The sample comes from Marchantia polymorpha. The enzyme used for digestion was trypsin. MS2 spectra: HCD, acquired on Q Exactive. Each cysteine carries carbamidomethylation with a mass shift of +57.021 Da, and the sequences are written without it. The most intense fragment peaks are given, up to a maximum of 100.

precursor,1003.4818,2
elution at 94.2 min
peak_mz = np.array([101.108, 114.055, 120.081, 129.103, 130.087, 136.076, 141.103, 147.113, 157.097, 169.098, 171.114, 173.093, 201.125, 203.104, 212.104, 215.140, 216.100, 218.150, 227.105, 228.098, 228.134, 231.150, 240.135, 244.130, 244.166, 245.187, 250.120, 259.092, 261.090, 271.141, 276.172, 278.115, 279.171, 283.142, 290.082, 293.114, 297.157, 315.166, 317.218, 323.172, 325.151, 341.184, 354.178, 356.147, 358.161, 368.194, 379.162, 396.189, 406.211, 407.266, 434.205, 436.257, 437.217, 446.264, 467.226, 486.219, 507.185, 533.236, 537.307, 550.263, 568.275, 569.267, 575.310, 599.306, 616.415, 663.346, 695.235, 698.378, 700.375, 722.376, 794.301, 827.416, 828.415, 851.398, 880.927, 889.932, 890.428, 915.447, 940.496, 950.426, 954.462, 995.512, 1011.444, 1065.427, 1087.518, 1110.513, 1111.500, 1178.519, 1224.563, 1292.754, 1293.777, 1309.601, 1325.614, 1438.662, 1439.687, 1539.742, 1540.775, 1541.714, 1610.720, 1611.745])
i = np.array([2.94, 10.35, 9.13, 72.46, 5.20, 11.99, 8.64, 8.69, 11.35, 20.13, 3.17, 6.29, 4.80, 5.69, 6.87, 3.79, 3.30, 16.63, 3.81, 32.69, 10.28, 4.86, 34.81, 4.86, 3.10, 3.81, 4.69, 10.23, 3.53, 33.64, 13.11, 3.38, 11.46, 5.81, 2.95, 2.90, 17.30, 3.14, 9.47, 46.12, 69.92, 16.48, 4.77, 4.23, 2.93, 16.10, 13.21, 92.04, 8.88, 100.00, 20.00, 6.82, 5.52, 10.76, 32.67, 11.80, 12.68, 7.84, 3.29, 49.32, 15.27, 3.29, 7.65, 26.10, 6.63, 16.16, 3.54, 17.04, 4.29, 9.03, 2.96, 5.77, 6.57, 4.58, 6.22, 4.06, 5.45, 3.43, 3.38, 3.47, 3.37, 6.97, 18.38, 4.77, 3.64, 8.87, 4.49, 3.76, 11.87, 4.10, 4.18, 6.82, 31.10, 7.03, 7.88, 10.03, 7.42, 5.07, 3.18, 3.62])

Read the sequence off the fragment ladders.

Since the precursor at m/z 1003.4818 has charge 2+, its neutral mass is 2004.949 Da.

Beginning at water plus a proton (19.018), read the y ions from the C-terminus:
y1 147.113: +128.095 = K
y2 218.150: +71.037 = A
y3 317.218: +99.068 = V
y4 446.264: +129.046 = E
y5 575.310: +129.046 = E
y6 722.376: +147.066 = F
y8 1011.444: +289.068 = a gap that fits C(+57.02) + E (order open)
y9 1110.513: +99.069 = V
y10 1224.563: +114.050 = N
y11 1325.614: +101.051 = T
y13 1539.742: +214.128 = a gap that fits L/I + T (order open)
MH+ exceeds the last y ion by 466.21, corresponding to a stretch that the mass alone does not identify

b series read N-terminus first; origin at a proton (1.007):
b1 114.055: +113.048 = A with the terminal +42.01
b2 228.098: +114.043 = N
b3 325.151: +97.053 = P
b4 396.189: +71.038 = A
b5 467.226: +71.037 = A
b6 568.275: +101.049 = T
b(n) 995.512: +427.237 = a stretch that the mass alone does not identify

b 568.275 plus y 1325.614 differs from the neutral mass plus two protons by 113.07 = L/I

Reading, N- to C-terminus: (ac)-ANPAATLTNV[289.068]FEEVAK (unresolved stretches are given as masses). L is written for L/I.

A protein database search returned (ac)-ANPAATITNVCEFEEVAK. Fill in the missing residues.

C(cam)E weighs 289.073, for the gap of 289.068.
Total: 2004.946 Da calculated, 2004.949 Da from the precursor.

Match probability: 99%
Annotated peaks: immonium K at 101.108, b1 at 114.055, immonium F at 120.081, y1-H2O at 129.103, y1-NH3 at 130.087, PA-CO internal at 141.103, y1 at 147.113, PA internal at 169.098, VA internal at 171.114, AT internal at 173.093, y2-NH3 at 201.125, NP internal at 212.104, TI internal at 215.140, TN internal at 216.100, y2 at 218.150, b2 at 228.098, PAA internal at 240.135, AAT internal at 244.130, EE internal at 259.092, NPA internal at 283.142, CE internal at 290.082, a3 at 297.157, TNV internal at 315.166, y3 at 317.218, b3 at 325.151, PAAT internal at 341.184, NPAA internal at 354.178, EEV internal at 358.161, a4 at 368.194, b4-NH3 at 379.162, b4 at 396.189, y4 at 446.264, b5 at 467.226, b6-H2O at 550.263, b6 at 568.275, y5 at 575.310, b7-H2O at 663.346, y6 at 722.376, y16-H2O++ at 880.927, y16++ at 889.932, y16++ M+1 at 890.428, b10 at 995.512, y8 at 1011.444, y9 at 1110.513, y10 at 1224.563, y11 at 1325.614, y13 at 1539.742